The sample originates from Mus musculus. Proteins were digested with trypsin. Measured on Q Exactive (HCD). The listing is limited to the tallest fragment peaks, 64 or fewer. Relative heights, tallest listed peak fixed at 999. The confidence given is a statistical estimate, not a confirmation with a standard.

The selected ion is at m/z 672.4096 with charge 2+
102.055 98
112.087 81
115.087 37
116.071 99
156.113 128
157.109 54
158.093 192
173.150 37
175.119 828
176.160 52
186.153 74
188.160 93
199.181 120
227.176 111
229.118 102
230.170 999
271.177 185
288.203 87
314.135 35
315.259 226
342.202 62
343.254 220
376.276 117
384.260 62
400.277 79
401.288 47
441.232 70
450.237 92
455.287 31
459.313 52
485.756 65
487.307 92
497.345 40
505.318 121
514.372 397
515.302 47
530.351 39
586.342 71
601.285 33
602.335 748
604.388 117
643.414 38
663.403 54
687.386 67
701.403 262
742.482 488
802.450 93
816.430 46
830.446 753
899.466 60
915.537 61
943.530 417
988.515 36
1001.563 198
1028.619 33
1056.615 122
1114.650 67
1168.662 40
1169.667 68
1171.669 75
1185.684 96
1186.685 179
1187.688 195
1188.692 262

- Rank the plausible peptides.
  - [TMT6plex]-LGSDVELLLR (confidence 99%)

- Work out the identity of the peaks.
  y1 +R	175.119
y2 +L	288.203
y3 +L	401.288
y4 +L	514.372
y5 +E	643.414
y6 +V	742.482
y9 +GSD	1001.563
b1 +[TMT6plex]-L	343.254
b2 +G	400.277
b3 +S	487.307
b4 +D	602.335
b5 +V	701.403
b6 +E	830.446
b7 +L	943.530
b8 +L	1056.615
y1-H2O	157.109
y1-NH3	158.093
y2-NH3	271.177
y3-NH3	384.260
y4-NH3	497.345
a1	315.259
a3	459.313
a6	802.450
a7	915.537
a8	1028.619
parent-H2O^2	663.403
internal LL-CO	199.181
internal LL	227.176
internal VE	229.118
internal VEL	342.202
internal VELL	455.287
imm(E)	102.055
imm(R-NH3)	112.087
intact tag	230.170